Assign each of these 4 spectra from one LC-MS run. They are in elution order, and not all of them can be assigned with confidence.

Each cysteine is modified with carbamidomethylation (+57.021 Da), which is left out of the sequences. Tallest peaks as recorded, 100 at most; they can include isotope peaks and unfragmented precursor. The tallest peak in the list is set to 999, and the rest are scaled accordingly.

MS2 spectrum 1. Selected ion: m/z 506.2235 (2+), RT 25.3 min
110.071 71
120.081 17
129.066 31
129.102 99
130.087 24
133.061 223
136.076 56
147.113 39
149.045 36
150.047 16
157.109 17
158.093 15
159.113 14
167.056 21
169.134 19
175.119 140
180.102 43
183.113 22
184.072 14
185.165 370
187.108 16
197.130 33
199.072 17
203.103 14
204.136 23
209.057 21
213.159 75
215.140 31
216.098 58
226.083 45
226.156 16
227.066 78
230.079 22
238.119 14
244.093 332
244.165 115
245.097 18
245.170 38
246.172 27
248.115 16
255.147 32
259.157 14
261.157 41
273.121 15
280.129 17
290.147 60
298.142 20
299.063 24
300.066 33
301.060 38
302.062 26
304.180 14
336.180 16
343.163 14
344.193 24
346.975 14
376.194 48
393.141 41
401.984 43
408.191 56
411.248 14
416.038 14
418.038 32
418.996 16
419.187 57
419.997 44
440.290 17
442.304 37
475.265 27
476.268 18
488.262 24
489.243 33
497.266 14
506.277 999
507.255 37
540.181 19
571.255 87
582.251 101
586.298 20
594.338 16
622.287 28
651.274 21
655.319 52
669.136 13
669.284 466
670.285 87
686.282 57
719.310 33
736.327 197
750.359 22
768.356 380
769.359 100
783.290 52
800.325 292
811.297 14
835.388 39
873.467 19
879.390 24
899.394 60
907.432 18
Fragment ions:
175.119: y1 +R
290.147: y2 +D
419.187: y3 +E
582.251: y4 +Y
669.284: y5 +S
768.356: y6 +V
244.093: b2 +DQ
343.163: b3 +V
157.109: y1-H2O
158.093: y1-NH3
273.121: y2-NH3
651.274: y5-H2O
879.390: y7-NH3
226.083: b2-H2O
227.066: b2-NH3
216.098: a2
136.076: immonium Y
245.097: b2 iso1
670.285: y5 iso1
769.359: y6 iso1
Putative IDs:
#1 DQVSYEDR (0.95)
Share of listed intensity explained: 32%; Backbone bonds with an ion: 6 of 7; Protein match: Cytochrome P450 2X8 precursor (cyp2x8, Q6GQM8); Order taken from the database: D1-Q2

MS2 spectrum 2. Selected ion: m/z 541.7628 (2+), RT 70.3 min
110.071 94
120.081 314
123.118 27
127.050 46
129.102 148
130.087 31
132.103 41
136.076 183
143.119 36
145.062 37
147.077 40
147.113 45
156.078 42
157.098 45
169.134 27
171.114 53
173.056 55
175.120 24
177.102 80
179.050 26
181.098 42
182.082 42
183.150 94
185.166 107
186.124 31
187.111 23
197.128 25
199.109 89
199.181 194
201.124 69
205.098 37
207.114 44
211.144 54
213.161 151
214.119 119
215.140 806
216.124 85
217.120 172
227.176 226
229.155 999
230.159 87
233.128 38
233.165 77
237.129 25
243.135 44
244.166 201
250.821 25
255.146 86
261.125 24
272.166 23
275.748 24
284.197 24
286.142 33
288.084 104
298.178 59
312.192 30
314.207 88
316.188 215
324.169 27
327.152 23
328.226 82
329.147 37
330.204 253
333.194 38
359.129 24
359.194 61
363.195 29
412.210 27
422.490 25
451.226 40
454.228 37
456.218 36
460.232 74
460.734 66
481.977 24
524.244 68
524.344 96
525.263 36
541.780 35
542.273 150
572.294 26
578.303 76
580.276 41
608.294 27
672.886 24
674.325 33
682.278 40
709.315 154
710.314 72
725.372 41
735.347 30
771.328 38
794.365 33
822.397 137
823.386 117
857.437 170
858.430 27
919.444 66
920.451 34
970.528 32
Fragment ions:
175.120: y1 +R
451.226: y3 +FE
580.276: y4 +E
709.315: y5 +E
822.397: y6 +L
919.444: y7 +P
460.232: y7++
261.125: b2 +YP
233.128: a2
120.081: immonium F
136.076: immonium Y
460.734: y7++ iso1
710.314: y5 iso1
920.451: y7 iso1
Putative IDs:
#1 YPLEEFER (0.85)
Share of listed intensity explained: 15%; Backbone bonds with an ion: 6 of 7; Protein match: 4-aminobutyrate aminotransferase, mitochondrial isoform X1 (abat, A0AC58IH31); Order taken from the database: F6-E7

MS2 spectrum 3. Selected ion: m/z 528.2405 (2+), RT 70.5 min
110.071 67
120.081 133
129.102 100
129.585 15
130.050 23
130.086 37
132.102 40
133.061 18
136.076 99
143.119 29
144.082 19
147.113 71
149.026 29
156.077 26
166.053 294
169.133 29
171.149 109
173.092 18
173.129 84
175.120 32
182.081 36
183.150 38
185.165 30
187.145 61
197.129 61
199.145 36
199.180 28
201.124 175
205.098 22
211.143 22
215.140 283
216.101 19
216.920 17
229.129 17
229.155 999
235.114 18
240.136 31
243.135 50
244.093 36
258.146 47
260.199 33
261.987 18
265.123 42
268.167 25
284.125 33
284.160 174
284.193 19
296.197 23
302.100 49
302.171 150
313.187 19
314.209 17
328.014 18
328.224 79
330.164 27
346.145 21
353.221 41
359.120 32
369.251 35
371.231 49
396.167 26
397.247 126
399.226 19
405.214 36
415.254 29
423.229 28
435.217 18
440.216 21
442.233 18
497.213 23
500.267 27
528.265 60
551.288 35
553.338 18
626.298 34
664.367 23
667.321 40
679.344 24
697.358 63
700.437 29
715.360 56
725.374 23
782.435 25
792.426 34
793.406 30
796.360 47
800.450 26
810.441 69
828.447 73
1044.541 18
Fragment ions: -
Putative IDs: not identified

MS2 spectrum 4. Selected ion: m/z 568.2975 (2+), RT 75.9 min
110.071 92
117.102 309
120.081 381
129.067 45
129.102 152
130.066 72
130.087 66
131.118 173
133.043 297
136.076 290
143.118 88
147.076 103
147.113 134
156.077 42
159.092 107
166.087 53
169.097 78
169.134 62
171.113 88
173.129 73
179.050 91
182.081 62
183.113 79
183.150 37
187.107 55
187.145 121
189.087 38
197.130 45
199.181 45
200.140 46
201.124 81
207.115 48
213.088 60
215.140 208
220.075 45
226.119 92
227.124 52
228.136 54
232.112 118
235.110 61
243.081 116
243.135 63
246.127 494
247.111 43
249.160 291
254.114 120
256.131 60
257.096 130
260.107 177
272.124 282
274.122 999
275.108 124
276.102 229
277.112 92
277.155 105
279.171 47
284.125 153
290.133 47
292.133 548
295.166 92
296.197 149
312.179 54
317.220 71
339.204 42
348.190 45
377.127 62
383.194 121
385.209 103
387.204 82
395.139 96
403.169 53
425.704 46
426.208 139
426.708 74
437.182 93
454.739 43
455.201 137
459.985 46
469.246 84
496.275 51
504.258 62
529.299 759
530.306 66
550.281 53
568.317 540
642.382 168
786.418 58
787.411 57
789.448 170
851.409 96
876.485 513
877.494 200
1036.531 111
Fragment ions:
147.113: y1 +K
317.220: y3 +AV
529.299: y5 +PD
642.382: y6 +L
789.448: y7 +F
876.485: y8 +S
260.107: b2 +VC
129.102: y1-H2O
130.087: y1-NH3
232.112: a2
284.125: int. PDA
348.190: int. SFL
377.127: int. CSF-H2O
383.194: int. PDAV
395.139: int. CSF
120.081: immonium F
133.043: immonium C(cam)
530.306: y5 iso1
877.494: y8 iso1
Putative IDs:
#1 VCSFLPDAVK (0.95)
Share of listed intensity explained: 29%; Backbone bonds with an ion: 6 of 9; Protein match: Prosaposin (psap, E7FCT1); Order taken from the database: V1-C2, P6-D7, A8-V9

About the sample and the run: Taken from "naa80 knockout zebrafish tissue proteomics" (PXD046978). Sample source (organism): Danio rerio. Tissue lysis in NP-40 buffer, reduction/alkylation, protein aggregation capture on magnetic beads, trypsin/LysC digestion, C18 desalting; nanoLC 50 cm C18, 195 min gradient, Orbitrap Exploris 480 DDA Top15 HCD. Recorded for this sample: material: gut; genotype: wild type. Digestion: trypsin. Tandem mass spectra were obtained on Orbitrap Exploris 480 by means of HCD fragmentation.